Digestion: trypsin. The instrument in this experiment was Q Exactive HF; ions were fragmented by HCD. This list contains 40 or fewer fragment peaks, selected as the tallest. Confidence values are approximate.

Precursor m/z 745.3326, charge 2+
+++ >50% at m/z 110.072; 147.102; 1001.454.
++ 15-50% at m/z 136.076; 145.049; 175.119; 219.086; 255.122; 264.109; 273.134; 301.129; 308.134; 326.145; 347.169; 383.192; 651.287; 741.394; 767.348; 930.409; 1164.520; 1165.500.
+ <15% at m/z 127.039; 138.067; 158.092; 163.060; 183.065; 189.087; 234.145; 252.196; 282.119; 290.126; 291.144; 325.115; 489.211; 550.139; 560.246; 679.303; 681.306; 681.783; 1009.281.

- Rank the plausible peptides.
  STHYAYGQFMER (confident, 99%)

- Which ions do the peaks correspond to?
  175.119,y1 +R
767.348,y6
930.409,y7 +Y
1001.454,y8 +A
1164.520,y9 +Y
651.287,y10++ +H
189.087,b2 +ST
326.145,b3 +H
489.211,b4 +Y
560.246,b5 +A
158.092,y1-NH3
308.134,b3-H2O
273.134,internal HY-CO
301.129,internal HY
110.072,imm(H)
136.076,imm(Y)

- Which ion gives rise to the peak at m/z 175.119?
  The ion y1 accounts for m/z 175.119: the last residue (R), charge 1+.

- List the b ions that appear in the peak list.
  b2, b3, b4 and b5.

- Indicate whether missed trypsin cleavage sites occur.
  No missed sites.

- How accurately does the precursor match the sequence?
  The calculated m/z is 745.3301, so the error is +3.4 ppm.